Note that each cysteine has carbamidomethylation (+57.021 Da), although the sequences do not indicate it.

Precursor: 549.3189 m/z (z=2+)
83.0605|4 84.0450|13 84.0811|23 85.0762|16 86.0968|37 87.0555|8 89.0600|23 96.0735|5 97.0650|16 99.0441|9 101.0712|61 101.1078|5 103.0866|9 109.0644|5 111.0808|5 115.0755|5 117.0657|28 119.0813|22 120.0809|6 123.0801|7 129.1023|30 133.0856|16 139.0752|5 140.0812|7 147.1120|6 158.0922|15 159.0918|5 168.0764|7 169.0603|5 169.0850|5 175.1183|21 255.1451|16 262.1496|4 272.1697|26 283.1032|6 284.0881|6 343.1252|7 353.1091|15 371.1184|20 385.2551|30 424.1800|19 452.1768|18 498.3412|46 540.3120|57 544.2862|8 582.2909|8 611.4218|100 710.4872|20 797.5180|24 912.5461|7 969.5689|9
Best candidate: QGDSVLLLPR (near certain, 99%)
Modifications: none
Theoretical neutral mass: 1096.6241 Da
Precursor mass error: -0.7 ppm
Intensity explained: 61%
Bonds covered: 9 of 9
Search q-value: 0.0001
Species: Chlamydomonas reinhardtii
Precursor neutral mass: 1096.623 Da
Ion assignments: 175.1183 (y(1)) | 272.1697 (y(2)) | 385.2551 (y(3)) | 498.3412 (y(4)) | 611.4218 (y(5)) | 710.4872 (y(6)) | 797.5180 (y(7)) | 912.5461 (y(8)) | 969.5689 (y(9)) | 255.1451 (y(2)-NH3) | 168.0764 (b(2)-H2O) | 169.0603 (b(2)-NH3) | 283.1032 (b(3)-H2O) | 284.0881 (b(3)-NH3) | 371.1184 (b(4)-NH3) | 582.2909 (b(6)-H2O) | 101.0712 (a(1)) | 158.0922 (a(2)) | 540.3120 (prec-H2O++) | 84.0450 (imm(Q-NH3)) | 86.0968 (imm(L/I))

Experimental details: Organism(s): Chlamydomonas reinhardtii. Recorded for this sample: material: soluble secretome of mating gametes; extract: SDS-PAGE gel slice, tryptic digest. The protease used was trypsin. Which instrument? Orbitrap Fusion.